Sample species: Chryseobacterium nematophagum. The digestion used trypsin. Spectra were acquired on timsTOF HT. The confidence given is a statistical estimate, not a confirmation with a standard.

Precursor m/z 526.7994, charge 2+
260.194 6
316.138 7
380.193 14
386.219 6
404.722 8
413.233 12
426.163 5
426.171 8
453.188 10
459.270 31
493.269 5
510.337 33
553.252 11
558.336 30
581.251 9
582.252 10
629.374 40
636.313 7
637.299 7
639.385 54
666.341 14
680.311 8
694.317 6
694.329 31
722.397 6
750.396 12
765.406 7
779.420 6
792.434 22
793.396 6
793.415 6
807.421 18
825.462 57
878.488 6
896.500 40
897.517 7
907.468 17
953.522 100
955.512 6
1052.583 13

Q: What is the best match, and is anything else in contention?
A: VGAWEHLLK
Assignment confidence: very strong, 99%
Next best: none found

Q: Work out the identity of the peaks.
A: 260.194 (y2); 510.337 (y4); 639.385 (y5); 825.462 (y6); 413.233 (y6++); 896.500 (y7); 953.522 (y8); 680.311 (b6); 793.396 (b7); 404.722 (y6-NH3++); 878.488 (y7-H2O); 765.406 (a7); 1052.583 (p); 380.193 (EHL internal); 453.188 (WEH internal)
Likely interfering peptide: FDYAVGGLGR (2+, m/z 527.77): 426.163 (b3); 459.270 (y5); 558.336 (y6); 629.374 (y7); 792.434 (y8)